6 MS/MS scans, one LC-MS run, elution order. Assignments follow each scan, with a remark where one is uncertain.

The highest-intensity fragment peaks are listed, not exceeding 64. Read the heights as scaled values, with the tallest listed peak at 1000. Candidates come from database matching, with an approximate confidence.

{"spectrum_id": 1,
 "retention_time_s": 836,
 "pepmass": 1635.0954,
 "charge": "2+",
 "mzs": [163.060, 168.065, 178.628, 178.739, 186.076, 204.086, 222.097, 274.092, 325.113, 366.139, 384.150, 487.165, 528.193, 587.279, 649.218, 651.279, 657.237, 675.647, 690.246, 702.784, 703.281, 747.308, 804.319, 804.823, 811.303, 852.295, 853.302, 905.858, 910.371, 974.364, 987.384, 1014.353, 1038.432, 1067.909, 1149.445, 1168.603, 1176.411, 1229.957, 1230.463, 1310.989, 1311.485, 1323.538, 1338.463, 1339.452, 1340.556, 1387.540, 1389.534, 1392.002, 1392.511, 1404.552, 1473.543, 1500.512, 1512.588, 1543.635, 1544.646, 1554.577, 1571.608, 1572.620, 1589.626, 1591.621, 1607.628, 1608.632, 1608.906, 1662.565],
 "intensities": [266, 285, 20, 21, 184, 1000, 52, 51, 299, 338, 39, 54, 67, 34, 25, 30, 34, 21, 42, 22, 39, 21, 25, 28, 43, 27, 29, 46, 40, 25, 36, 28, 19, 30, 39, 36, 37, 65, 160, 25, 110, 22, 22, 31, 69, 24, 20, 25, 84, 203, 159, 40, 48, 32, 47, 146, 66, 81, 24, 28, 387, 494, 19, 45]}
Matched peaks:
| m/z | ion |
|---|---|
| 651.279 | y(6) |
| 974.364 | y(8) +YC(cam) |
| 811.303 | b(8) |
| 587.279 | y(6)-CH4SO |
| 747.308 | y(7)-CH4SO |
| 910.371 | y(8)-CH4SO |
| 1038.432 | y(10)-CH4SO |
| 168.065 | HexNAc-2H2O oxonium |
| 186.076 | HexNAc-H2O oxonium |
| 204.086 | HexNAc oxonium |
| 366.139 | HexHexNAc oxonium |
| 528.193 | Hex2HexNAc oxonium |
| 702.784 | Y0++ |
| 804.319 | Y1++ |
| 905.858 | Y2++ |
| 1067.909 | Y4++ |
| 1404.552 | Y0 |
| 1607.628 | Y1 |
| 804.823 | Y1++ M+1 |
| 1608.632 | Y1 M+1 |
Peptide: NSTGAYC(cam)GM(ox)GENK carrying about 1865 Da of N-glycan of unsettled composition
Probability correct: 0.90

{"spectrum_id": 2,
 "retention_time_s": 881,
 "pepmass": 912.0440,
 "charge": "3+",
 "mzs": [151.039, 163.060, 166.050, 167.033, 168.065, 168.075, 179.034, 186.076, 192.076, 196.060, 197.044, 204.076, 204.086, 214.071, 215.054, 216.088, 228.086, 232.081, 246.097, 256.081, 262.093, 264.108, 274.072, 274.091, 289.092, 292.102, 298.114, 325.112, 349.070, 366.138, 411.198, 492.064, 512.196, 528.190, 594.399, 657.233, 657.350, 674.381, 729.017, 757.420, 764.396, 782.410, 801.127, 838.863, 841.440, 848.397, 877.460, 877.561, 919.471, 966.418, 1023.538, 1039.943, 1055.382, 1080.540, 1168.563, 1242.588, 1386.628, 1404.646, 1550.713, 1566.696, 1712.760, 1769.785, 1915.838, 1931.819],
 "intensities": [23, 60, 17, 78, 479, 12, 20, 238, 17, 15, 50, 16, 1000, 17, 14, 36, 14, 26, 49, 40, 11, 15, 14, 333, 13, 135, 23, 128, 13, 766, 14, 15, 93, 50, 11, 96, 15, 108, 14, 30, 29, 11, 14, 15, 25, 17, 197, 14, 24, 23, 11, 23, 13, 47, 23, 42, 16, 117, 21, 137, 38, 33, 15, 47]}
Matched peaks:
| m/z | ion |
|---|---|
| 764.396 | y(6) |
| 192.076 | b(3)++ +HNM |
| 264.108 | b(5)++ +SG |
| 168.065 | HexNAc-2H2O oxonium |
| 186.076 | HexNAc-H2O oxonium |
| 204.086 | HexNAc oxonium |
| 274.091 | NeuAc-H2O oxonium |
| 292.102 | NeuAc oxonium |
| 366.138 | HexHexNAc oxonium |
| 528.190 | Hex2HexNAc oxonium |
| 657.233 | HexHexNAcNeuAc oxonium |
| 1550.713 | Y1 |
| 1915.838 | Y3 |
Peptide: HNMSGGEFQGKR carrying about 1386 Da of N-glycan of unsettled composition
Probability correct: 0.90

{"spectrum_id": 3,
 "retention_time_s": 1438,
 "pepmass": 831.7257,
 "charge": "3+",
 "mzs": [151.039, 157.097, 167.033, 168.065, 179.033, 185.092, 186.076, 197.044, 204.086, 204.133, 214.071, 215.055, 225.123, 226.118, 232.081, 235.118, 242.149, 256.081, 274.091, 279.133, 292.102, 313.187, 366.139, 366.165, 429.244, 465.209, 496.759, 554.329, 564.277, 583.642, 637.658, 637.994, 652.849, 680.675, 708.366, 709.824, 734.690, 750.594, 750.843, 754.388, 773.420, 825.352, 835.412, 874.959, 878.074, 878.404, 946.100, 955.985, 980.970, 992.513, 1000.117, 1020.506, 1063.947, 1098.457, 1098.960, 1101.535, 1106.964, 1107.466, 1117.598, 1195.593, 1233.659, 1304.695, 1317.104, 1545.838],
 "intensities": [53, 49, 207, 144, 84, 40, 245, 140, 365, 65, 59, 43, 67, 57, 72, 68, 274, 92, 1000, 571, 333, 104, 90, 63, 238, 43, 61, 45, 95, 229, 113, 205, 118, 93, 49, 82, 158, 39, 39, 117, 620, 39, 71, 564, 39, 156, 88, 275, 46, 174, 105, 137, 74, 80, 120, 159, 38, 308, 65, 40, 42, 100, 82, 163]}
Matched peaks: no ion series assigned
Peptide: no reliable match

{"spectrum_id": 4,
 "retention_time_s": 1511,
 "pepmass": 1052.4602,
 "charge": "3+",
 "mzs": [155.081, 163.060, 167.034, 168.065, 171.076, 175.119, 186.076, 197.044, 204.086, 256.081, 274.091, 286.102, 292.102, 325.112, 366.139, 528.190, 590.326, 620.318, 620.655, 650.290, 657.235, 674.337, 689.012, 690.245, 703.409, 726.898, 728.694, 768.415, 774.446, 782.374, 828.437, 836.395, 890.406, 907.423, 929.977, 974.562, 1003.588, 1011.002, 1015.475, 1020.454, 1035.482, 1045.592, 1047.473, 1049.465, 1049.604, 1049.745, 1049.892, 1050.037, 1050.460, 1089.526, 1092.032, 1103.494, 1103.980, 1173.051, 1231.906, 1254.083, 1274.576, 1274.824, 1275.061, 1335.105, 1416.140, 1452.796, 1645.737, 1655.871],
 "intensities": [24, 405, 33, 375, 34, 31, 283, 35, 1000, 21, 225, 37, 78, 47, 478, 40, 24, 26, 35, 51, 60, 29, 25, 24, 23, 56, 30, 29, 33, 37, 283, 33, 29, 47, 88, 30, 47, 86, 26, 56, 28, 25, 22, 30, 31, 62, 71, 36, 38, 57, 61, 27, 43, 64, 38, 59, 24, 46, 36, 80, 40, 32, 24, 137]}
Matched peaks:
| m/z | ion |
|---|---|
| 175.119 | y(1) +R |
| 590.326 | y(6) |
| 703.409 | y(7) +L |
| 774.446 | y(8) +A |
| 974.562 | y(10) +SL |
| 1045.592 | y(11) +A |
| 168.065 | HexNAc-2H2O oxonium |
| 186.076 | HexNAc-H2O oxonium |
| 204.086 | HexNAc oxonium |
| 366.139 | HexHexNAc oxonium |
| 528.190 | Hex2HexNAc oxonium |
| 620.318 | Y2+++ |
| 674.337 | Y3+++ |
| 726.898 | Y0++ |
| 782.374 | Y5+++ |
| 828.437 | Y1++ |
| 929.977 | Y2++ |
| 1011.002 | Y3++ |
| 1092.032 | Y4++ |
| 1173.051 | Y5++ |
| 1452.796 | Y0 |
| 1655.871 | Y1 |
| 620.655 | Y2+++ M+1 |
Peptide: GVHNASLALSASIGR carrying about 1703 Da of N-glycan of unsettled composition
Probability correct: 0.90

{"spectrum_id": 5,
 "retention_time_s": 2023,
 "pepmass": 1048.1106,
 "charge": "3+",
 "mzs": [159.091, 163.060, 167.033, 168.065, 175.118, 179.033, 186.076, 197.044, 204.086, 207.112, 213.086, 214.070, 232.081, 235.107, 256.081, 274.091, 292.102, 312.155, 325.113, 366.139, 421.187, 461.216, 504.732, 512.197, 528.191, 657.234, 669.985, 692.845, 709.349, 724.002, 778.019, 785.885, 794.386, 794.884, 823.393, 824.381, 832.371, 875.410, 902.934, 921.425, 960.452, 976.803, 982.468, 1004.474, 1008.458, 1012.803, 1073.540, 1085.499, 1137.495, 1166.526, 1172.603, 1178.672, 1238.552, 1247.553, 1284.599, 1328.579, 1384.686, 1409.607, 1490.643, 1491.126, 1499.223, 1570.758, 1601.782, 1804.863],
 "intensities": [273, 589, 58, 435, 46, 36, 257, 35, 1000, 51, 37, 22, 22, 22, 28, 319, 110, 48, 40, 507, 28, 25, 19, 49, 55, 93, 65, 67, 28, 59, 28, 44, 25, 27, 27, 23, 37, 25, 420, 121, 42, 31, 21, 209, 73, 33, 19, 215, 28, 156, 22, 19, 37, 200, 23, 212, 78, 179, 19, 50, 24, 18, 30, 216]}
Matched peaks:
| m/z | ion |
|---|---|
| 175.118 | y(1) +R |
| 235.107 | b(2) +AY |
| 421.187 | b(3) +W |
| 982.468 | b(8) |
| 207.112 | a(2) |
| 168.065 | HexNAc-2H2O oxonium |
| 186.076 | HexNAc-H2O oxonium |
| 204.086 | HexNAc oxonium |
| 366.139 | HexHexNAc oxonium |
| 528.191 | Hex2HexNAc oxonium |
| 669.985 | Y2+++ |
| 724.002 | Y3+++ |
| 778.019 | Y4+++ |
| 902.934 | Y1++ |
| 1004.474 | Y2++ |
| 1085.499 | Y3++ |
| 1166.526 | Y4++ |
| 1247.553 | Y5++ |
| 1601.782 | Y0 |
| 1804.863 | Y1 |
| 213.086 | int. PD |
| 312.155 | int. PDV |
| 159.091 | imm W |
Peptide: AYWPDVIHSFPNR plus an N-glycan near 1541 Da; its composition is open
Probability correct: 0.90

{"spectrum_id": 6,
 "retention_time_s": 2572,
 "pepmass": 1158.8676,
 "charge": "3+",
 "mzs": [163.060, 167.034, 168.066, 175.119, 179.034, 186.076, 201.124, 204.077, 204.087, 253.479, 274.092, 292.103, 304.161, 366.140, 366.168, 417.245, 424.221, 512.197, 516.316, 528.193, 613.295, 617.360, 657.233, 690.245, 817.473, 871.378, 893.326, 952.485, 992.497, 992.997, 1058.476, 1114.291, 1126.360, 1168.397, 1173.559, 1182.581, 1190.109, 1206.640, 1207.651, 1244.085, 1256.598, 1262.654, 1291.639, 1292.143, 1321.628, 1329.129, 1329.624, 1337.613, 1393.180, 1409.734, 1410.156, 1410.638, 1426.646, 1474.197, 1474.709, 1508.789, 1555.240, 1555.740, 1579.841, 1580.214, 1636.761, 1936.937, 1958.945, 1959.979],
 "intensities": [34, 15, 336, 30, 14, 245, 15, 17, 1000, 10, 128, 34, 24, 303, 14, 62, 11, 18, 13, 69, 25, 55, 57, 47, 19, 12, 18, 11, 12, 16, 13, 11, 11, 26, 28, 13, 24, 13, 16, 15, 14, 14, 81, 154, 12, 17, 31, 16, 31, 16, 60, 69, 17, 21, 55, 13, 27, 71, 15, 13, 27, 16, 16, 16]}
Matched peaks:
| m/z | ion |
|---|---|
| 175.119 | y(1) +R |
| 304.161 | y(2) +E |
| 417.245 | y(3) +I |
| 516.316 | y(4) +V |
| 617.360 | y(5) +T |
| 817.473 | y(7) +TV |
| 1206.640 | y(10) +FNQ |
| 613.295 | b(6) |
| 1173.559 | b(11) |
| 201.124 | a(2) |
| 168.066 | HexNAc-2H2O oxonium |
| 186.076 | HexNAc-H2O oxonium |
| 204.087 | HexNAc oxonium |
| 366.140 | HexHexNAc oxonium |
| 528.193 | Hex2HexNAc oxonium |
| 1190.109 | Y0++ |
| 1291.639 | Y1++ |
| 1393.180 | Y2++ |
| 1474.197 | Y3++ |
| 1555.240 | Y4++ |
| 1207.651 | y(10) M+1 |
| 1292.143 | Y1++ M+1 |
| 1474.709 | Y3++ M+1 |
| 1555.740 | Y4++ M+1 |
Peptide: DLNGNVFQDAVFNQTVTVIER, glycosylated (about 1095 Da of glycan, composition uncertain)
Probability correct: 0.90

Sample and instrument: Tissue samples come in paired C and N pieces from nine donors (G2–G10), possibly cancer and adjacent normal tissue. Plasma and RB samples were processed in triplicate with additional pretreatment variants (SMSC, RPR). The digestion used trypsin. Ion dissociation was performed by HCD.